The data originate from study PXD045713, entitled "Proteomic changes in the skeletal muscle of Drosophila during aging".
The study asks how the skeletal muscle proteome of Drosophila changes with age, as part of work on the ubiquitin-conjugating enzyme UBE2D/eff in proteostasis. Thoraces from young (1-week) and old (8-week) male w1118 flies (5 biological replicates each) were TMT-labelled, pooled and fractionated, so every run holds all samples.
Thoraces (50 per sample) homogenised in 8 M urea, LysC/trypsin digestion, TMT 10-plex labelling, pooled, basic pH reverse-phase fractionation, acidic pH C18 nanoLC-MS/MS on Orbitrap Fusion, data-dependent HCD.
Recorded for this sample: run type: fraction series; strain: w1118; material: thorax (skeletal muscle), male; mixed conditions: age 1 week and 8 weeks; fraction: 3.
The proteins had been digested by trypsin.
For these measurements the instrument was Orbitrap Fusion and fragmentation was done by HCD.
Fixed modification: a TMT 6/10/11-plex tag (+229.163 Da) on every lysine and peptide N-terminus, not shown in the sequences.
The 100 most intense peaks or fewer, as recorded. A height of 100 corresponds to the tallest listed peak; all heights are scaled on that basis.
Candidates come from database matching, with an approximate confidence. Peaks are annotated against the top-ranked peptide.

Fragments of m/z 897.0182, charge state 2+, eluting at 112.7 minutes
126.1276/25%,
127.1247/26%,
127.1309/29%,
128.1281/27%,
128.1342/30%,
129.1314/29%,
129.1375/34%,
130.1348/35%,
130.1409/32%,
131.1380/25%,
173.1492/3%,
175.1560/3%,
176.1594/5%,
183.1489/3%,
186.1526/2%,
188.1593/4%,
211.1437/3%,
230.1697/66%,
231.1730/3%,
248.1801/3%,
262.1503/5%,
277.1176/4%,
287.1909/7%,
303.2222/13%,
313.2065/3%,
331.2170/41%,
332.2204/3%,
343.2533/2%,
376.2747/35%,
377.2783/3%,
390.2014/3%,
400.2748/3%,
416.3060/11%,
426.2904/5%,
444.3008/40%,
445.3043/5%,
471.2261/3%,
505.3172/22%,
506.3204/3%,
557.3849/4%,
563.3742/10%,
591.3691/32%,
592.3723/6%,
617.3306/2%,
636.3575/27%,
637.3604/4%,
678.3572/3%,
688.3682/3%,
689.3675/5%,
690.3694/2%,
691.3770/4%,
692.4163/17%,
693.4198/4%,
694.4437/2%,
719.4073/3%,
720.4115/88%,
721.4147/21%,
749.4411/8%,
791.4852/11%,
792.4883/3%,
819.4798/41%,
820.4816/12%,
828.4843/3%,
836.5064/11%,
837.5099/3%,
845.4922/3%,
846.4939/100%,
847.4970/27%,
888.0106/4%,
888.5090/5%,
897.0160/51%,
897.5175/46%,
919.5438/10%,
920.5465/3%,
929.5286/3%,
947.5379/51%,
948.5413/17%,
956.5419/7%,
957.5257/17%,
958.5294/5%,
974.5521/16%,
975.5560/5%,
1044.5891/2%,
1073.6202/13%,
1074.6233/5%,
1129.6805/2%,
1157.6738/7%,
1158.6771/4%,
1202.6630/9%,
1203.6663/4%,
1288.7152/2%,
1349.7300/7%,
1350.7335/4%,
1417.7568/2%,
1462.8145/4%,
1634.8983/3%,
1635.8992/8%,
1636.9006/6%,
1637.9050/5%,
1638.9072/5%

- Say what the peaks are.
  y1 +K at 376.2747, y2 +E at 505.3172, y3 +M at 636.3575, y4 +L at 749.4411, y5 +P at 846.4939, y6 +Q at 974.5521, y7 +V at 1073.6202, y8 +E at 1202.6630, y9 +F at 1349.7300, y10 +L at 1462.8145, b1 +T at 331.2170, b2 +L at 444.3008, b3 +F at 591.3691, b4 +E at 720.4115, b5 +V at 819.4798, b6 +Q at 947.5379, b7 +P at 1044.5891, b8 +L at 1157.6738, b9 +M at 1288.7152, b10 +E at 1417.7568, y5-H2O at 828.4843, y6-H2O at 956.5419, y6-NH3 at 957.5257, b2-H2O at 426.2904, b6-H2O at 929.5286, a1 at 303.2222, a2 at 416.3060, a3 at 563.3742, a4 at 692.4163, a5 at 791.4852, a6 at 919.5438, a8 at 1129.6805, prec-H2O++ at 888.0106, prec-NH3++ at 888.5090, prec++ at 897.0160, int(PL-CO) at 183.1489, int(PL) at 211.1437, int(FE) at 277.1176, int(LFE) at 390.2014, int(PLME) at 471.2261, intact tag at 230.1697, tag reporter at 126.1276, tag reporter at 127.1247, tag reporter at 127.1309, tag reporter at 128.1281, tag reporter at 128.1342, tag reporter at 129.1314, tag reporter at 129.1375, tag reporter at 130.1348, tag reporter at 130.1409, tag reporter at 131.1380, intact tag isotope at 231.1730, b1 isotope at 332.2204, y1 isotope at 377.2783, b2 isotope at 445.3043, y2 isotope at 506.3204, b3 isotope at 592.3723, y3 isotope at 637.3604, a4 isotope at 693.4198, b4 isotope at 721.4147, a5 isotope at 792.4883, b5 isotope at 820.4816, y5 isotope at 847.4970, prec++ isotope at 897.5175, a6 isotope at 920.5465, b6 isotope at 948.5413, y6-NH3 isotope at 958.5294, y6 isotope at 975.5560, y7 isotope at 1074.6233, b8 isotope at 1158.6771, y8 isotope at 1203.6663, y9 isotope at 1350.7335

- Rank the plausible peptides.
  {"TLFEVQPLMEK": "firm, 99%"}

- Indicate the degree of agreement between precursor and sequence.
  The calculated m/z comes out at 897.0178, for an error of +0.5 ppm.

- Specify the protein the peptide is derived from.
  Regucalcin (regucalcin-RD, C6TP78), residues 118 to 128 (shared; other genes: 1).